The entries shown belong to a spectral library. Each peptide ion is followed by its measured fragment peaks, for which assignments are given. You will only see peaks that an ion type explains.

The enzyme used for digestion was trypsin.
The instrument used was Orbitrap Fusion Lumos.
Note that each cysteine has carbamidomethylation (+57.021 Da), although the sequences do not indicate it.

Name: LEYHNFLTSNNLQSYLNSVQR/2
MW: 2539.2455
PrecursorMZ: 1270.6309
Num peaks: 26
110.071 87 immonium H
136.075 12 immonium Y
175.118 21 y1
243.134 14 b2
252.109 30 internal-HN
273.135 31 internal-YH-CO
301.131 29 internal-YH
399.176 20 internal-HNF
415.171 20 internal-YHN
489.278 20 y4
515.261 34 a4
543.254 38 b4
603.319 28 y5
629.302 12 a5
657.297 63 b5
716.402 20 y6
787.346 14 b6-NH3
804.365 62 b6
879.457 16 y7
917.440 26 b7
966.491 91 y8
1094.556 51 y9
1435.727 41 y12
1522.752 37 y13
1623.797 100 y14
1736.890 42 y15
Estimated confidence: confident